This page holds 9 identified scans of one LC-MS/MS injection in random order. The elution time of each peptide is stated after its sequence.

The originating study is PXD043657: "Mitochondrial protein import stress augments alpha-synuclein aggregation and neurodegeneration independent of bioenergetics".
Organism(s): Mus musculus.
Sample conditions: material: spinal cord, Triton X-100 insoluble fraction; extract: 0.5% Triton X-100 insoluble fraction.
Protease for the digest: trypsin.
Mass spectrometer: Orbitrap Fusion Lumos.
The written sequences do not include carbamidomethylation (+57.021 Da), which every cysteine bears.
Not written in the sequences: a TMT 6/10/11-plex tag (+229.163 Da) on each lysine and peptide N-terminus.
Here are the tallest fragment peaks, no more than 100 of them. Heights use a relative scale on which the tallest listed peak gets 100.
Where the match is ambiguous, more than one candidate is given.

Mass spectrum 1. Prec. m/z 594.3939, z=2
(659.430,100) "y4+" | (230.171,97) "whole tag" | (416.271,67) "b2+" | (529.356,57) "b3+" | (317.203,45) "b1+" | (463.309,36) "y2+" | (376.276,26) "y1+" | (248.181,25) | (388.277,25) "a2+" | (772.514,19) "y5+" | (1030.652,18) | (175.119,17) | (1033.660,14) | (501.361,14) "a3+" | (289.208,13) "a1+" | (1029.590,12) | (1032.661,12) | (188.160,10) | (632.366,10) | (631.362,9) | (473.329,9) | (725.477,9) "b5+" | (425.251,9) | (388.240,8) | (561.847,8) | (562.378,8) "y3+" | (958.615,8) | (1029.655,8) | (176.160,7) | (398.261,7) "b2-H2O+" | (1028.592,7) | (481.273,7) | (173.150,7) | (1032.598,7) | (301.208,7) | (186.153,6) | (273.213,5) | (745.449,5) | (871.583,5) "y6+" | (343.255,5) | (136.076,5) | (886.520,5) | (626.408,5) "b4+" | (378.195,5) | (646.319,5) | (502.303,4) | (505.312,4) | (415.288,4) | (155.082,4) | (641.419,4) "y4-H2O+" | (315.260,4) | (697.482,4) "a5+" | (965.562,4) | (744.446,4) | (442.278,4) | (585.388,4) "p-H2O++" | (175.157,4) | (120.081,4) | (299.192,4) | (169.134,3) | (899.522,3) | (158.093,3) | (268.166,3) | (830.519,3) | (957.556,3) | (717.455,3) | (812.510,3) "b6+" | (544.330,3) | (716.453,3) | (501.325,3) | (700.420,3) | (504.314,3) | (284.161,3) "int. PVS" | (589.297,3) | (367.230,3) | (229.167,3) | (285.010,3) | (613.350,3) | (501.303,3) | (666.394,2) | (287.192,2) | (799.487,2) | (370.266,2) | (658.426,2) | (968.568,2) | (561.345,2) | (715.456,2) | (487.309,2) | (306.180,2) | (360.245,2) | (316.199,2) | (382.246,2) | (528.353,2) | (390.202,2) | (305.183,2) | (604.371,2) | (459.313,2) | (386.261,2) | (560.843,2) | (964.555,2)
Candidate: SVLPVSK
Match probability: 0.99
tR = 67.0 min

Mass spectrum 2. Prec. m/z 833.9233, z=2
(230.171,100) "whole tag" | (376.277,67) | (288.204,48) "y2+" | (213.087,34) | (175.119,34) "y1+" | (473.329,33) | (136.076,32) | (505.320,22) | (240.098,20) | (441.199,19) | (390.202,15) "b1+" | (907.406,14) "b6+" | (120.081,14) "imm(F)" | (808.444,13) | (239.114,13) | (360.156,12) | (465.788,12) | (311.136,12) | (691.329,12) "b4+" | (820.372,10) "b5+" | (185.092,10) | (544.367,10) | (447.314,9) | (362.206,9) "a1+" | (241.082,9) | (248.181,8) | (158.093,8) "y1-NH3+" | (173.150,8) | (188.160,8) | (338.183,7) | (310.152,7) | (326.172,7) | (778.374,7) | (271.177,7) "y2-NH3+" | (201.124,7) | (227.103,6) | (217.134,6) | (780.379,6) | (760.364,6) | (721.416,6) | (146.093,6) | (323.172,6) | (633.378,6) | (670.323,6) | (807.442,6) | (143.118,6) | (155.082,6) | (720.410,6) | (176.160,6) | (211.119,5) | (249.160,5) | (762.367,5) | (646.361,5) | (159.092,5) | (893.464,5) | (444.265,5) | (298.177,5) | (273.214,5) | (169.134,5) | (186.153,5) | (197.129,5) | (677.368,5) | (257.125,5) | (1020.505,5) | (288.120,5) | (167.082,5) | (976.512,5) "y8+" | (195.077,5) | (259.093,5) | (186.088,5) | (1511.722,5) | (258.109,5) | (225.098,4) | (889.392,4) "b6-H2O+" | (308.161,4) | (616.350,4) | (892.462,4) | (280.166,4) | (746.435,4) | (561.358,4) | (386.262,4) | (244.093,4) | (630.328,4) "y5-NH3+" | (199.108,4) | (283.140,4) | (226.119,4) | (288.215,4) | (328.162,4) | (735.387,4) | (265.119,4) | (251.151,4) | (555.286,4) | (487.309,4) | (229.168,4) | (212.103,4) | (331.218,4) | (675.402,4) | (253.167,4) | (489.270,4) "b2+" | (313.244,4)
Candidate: CVSDESLPFDLR
Match probability: 0.99
tR = 97.4 min

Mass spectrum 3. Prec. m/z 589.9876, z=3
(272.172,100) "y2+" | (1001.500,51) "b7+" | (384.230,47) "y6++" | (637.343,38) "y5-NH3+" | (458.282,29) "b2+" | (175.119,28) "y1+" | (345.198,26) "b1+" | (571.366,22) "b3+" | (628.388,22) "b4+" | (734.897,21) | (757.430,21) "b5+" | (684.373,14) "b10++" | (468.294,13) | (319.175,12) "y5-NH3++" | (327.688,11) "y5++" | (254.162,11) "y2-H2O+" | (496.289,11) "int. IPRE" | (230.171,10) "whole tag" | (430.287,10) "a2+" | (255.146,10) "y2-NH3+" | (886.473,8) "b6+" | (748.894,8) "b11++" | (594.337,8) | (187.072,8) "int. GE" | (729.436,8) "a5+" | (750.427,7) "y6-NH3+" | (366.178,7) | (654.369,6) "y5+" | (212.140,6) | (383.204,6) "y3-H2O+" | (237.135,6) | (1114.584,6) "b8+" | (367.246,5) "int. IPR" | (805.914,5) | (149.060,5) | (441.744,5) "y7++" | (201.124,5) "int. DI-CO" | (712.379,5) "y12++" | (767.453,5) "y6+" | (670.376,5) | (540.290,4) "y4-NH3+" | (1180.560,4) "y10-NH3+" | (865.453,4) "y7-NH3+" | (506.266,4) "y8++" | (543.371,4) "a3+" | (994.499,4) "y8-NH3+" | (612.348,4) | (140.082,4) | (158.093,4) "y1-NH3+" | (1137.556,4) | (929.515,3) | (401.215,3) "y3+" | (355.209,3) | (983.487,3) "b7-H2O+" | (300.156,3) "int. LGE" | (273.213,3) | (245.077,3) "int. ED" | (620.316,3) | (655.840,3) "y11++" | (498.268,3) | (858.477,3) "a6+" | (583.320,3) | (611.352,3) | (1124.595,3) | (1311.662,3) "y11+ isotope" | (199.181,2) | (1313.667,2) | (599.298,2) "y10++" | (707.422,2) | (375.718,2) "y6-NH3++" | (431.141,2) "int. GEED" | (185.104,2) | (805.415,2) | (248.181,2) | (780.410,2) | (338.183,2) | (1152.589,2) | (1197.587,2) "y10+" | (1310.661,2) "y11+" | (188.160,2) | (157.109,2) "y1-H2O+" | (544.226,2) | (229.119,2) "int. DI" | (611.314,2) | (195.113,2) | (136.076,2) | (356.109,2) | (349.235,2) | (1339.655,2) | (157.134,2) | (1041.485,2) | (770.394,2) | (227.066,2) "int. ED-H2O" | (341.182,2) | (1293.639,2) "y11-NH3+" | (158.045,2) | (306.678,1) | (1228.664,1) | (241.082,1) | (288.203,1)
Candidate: DLLGEEDIPREPR
Match probability: 0.99
tR = 83.3 min

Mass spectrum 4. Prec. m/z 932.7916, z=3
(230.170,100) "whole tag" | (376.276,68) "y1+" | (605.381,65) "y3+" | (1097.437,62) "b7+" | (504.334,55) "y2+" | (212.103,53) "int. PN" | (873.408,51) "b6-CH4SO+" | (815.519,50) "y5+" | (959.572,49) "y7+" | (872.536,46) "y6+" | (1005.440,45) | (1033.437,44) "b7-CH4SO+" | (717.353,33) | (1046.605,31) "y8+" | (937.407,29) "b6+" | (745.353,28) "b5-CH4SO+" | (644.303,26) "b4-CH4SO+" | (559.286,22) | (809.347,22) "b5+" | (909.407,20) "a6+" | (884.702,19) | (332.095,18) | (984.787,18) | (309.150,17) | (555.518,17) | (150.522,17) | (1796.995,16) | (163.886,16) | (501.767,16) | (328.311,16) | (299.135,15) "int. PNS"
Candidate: M[+15.9949]NCGTQCPNSQNLSSGPLTQK
Match probability: 0.99
tR = 73.1 min

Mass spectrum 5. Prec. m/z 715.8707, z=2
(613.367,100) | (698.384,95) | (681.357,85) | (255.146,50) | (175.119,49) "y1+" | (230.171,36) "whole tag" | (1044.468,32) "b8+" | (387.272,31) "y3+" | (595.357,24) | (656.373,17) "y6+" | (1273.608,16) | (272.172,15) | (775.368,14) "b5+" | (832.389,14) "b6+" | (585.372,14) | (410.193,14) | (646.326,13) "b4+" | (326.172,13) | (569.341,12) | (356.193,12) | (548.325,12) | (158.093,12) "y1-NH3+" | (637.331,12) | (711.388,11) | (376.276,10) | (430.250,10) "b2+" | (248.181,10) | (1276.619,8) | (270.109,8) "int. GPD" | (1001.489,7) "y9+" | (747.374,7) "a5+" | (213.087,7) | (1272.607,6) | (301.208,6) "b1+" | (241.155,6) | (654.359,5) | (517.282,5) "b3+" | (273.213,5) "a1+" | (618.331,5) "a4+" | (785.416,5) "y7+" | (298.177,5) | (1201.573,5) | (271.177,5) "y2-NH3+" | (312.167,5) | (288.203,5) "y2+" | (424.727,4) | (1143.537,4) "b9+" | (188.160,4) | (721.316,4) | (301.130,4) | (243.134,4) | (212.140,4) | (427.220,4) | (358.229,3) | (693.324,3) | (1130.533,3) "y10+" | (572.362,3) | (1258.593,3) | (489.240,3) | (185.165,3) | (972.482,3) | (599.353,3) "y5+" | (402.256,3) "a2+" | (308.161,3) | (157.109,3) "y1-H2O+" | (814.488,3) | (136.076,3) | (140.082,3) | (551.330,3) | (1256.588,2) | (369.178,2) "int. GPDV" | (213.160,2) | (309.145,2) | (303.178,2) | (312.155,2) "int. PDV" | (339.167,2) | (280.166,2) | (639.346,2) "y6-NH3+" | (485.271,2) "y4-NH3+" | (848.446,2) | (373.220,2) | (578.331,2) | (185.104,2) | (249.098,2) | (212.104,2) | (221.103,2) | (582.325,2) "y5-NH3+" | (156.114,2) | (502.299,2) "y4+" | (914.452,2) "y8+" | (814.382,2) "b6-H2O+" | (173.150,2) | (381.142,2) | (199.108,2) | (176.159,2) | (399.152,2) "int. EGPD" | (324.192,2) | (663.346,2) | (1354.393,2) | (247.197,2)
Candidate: AESEEGPDVLR
Match probability: 0.99
tR = 56.1 min

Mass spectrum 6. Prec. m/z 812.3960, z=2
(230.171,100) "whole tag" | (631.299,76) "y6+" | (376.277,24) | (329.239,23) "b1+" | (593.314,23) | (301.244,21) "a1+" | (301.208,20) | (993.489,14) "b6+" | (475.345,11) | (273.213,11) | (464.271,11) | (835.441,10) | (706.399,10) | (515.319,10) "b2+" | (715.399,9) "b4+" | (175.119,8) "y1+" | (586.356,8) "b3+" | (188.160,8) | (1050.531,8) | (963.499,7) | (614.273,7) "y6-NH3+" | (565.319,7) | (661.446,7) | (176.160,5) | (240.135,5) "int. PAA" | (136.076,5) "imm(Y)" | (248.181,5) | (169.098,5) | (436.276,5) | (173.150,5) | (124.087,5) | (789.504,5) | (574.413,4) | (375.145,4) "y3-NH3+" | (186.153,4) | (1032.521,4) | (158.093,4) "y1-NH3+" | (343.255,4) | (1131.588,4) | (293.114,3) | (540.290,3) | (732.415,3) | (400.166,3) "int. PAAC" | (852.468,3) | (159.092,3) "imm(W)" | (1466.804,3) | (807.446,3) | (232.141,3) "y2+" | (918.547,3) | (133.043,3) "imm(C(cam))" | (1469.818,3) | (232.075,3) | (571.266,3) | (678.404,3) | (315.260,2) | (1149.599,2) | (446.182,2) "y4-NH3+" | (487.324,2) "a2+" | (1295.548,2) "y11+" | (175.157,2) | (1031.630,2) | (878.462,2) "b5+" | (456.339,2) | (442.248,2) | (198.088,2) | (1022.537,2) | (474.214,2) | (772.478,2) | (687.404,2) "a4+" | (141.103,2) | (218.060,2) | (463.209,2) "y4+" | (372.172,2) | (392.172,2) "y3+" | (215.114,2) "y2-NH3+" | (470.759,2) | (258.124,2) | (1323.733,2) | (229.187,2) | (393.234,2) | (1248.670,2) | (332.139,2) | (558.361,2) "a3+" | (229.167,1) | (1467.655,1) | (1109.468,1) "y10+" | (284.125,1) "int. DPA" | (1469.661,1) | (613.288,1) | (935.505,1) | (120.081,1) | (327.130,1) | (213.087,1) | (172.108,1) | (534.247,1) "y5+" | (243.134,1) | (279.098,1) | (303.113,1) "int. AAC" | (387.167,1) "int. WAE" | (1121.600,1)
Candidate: VWAEYDPAACGR
Match probability: 0.99
Apparently also in the isolation window: AYELEQSVVK (2+), giving y1+ = 376.28, b2+ = 464.27, y2+ = 475.35, y3+ = 574.41, b3+ = 593.31, y4+ = 661.45, b4+ = 706.40, y5+ = 789.50, b5+ = 835.44, y6+ = 918.55, b6+ = 963.50, y7+ = 1031.63, b7+ = 1050.53, b8+ = 1149.60, b9+ = 1248.67, y9+ = 1323.73
tR = 86.5 min

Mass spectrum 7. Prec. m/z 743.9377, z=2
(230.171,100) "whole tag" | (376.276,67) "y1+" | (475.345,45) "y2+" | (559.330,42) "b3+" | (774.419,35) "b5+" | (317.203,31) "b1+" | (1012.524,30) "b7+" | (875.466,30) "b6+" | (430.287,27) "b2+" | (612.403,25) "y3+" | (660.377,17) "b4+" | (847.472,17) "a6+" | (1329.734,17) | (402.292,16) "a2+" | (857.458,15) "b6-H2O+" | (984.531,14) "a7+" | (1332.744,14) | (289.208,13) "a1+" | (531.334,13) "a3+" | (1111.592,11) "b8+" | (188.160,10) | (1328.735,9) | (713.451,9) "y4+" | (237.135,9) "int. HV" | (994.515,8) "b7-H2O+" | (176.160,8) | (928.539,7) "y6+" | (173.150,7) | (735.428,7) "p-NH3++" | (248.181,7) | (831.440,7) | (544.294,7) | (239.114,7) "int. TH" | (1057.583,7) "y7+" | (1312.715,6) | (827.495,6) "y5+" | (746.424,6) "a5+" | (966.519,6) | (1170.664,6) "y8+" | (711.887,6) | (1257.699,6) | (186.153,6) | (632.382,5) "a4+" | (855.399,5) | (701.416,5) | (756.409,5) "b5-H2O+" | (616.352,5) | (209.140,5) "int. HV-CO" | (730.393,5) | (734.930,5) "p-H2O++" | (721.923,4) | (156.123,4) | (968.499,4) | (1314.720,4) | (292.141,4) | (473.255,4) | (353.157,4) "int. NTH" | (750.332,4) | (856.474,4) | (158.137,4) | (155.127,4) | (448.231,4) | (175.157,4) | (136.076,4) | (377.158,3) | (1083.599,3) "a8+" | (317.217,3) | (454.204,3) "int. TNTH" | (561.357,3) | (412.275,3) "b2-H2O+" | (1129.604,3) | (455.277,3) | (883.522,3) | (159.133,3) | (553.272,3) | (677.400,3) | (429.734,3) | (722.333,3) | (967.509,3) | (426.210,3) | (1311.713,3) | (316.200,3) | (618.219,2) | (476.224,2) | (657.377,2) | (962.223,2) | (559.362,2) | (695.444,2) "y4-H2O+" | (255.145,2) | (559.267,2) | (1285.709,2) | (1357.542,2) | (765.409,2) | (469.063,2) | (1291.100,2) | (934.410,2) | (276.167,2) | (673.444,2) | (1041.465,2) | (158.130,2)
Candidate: SLETNTHVK
Match probability: 0.99
tR = 43.4 min

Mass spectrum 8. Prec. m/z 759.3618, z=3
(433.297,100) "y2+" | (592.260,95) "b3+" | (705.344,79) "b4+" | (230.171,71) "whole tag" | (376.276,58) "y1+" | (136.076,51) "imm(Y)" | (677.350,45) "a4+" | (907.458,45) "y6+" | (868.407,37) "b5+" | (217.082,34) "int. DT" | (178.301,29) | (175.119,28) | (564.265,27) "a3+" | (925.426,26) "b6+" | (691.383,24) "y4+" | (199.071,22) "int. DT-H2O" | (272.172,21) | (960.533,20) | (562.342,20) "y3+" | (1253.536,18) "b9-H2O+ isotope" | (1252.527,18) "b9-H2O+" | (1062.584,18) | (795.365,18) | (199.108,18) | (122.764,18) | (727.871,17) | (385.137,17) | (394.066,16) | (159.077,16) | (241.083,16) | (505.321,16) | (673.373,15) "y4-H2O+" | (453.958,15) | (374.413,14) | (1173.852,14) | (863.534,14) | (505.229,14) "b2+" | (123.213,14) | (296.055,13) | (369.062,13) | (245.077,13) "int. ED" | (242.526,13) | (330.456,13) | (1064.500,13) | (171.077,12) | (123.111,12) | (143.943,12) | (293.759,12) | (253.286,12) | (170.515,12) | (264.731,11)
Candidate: DCSIYGEDTVTDEEGK
Match probability: 0.99
tR = 80.2 min

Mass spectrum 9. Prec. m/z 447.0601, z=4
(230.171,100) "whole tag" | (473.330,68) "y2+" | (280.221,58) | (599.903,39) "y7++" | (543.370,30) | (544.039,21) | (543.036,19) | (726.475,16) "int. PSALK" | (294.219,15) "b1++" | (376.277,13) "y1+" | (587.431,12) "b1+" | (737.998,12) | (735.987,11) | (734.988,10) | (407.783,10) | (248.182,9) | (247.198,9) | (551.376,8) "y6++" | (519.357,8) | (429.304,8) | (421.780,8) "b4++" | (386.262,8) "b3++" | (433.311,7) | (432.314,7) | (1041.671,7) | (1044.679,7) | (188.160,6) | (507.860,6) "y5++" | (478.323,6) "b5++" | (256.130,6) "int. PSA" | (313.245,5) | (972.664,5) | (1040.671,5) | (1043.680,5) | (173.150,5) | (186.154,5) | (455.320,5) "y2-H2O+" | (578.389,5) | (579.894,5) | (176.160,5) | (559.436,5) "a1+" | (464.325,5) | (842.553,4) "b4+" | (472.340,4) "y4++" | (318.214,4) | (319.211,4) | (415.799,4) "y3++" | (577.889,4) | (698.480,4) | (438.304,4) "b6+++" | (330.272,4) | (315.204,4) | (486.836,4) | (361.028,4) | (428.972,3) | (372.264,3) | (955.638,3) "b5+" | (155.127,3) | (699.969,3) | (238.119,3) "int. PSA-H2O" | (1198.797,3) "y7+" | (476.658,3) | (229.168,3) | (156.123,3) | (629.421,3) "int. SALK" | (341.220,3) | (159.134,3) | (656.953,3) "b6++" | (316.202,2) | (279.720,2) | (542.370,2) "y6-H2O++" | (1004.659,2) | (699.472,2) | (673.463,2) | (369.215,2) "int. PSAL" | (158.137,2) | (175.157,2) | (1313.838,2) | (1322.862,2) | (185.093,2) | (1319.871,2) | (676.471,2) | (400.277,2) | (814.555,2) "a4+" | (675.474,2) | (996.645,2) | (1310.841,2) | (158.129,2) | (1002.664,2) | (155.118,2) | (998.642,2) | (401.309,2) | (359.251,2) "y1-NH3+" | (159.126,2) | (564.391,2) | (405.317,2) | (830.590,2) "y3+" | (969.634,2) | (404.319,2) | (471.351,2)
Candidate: KPSALKPK
Match probability: 0.99
tR = 50.0 min